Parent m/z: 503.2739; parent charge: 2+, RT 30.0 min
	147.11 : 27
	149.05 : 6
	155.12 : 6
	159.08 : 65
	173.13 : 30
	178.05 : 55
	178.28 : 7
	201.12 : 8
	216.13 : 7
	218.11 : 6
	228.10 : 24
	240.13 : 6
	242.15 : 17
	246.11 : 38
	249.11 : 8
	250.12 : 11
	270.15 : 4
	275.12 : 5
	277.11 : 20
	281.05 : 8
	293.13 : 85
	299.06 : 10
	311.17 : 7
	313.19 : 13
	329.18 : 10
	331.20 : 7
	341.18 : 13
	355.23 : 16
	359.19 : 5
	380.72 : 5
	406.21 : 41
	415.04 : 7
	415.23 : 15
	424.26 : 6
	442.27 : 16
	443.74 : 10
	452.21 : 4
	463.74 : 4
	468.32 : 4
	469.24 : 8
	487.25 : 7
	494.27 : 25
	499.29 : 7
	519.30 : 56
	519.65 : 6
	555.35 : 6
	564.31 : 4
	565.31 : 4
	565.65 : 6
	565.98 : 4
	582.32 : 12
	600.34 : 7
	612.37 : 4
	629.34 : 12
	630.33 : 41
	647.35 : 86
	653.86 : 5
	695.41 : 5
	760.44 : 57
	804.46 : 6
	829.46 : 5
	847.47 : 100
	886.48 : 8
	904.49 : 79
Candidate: TGSLQLVC(cam)K (confident, 99%)
Modified residues: carbamidomethylation on C8 | Bond coverage: 7 of 8 | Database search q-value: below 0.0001 | Stretches of unproven order: V7-C8
Peak annotations: 147.11 y1, 406.21 y3, 519.30 y4, 647.35 y5, 760.44 y6, 380.72 y6^2+, 847.47 y7, 904.49 y8, 159.08 b2, 246.11 b3, 359.19 b4, 487.25 b5, 600.34 b6, 630.33 y5-17, 829.46 y7-18, 415.23 y7-18^2+, 886.48 y8-18, 443.74 y8-18^2+, 228.10 b3-18, 341.18 b4-18, 469.24 b5-18, 582.32 b6-18, 218.11 a3, 331.20 a4, 494.27 precursor-18^2+, 173.13 int SL-28, 201.12 int SL, 242.15 int LQ, 311.17 int SLQ-18, 329.18 int SLQ, 355.23 int LQL, 442.27 int SLQL

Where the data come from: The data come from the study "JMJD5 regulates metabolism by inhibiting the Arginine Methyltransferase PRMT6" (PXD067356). The study's record names Homo sapiens and Mus musculus. The digestion used trypsin. Fragmentation: HCD; instrument: Orbitrap Fusion Lumos.